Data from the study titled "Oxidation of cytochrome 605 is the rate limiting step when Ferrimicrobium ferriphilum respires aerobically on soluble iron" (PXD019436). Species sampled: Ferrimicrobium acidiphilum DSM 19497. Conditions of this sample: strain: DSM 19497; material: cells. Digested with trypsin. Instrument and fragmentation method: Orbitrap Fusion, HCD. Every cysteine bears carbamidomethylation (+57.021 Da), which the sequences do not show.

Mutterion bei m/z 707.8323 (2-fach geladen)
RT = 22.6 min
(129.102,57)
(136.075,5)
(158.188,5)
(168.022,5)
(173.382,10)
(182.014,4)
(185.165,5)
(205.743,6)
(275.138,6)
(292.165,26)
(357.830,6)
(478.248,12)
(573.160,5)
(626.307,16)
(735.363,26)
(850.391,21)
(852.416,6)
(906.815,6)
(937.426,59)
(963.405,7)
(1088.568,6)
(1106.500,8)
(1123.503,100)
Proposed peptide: YKWSN(+0.98)GESVTSR
P(correct): 0.90
Modified residues: deamidation on N5; Elemental formula: C61H91N17O22; Calculated monoisotopic mass: 1413.6525 Da; Share of listed intensity explained: 67%; Bonds covered: 5 of 11; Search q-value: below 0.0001; Protein: Periplasmic oligopeptide-binding protein (oppA, A0A0D8FXN5); Precursor neutral mass: 1413.650 Da
Annotation:
- imm. Y, 136.075
- b2-NH3, 275.138
- b2, 292.165
- b3, 478.248
- y11^2, 626.307
- y7, 735.363
- y8, 850.391
- y9, 937.426
- y10, 1123.503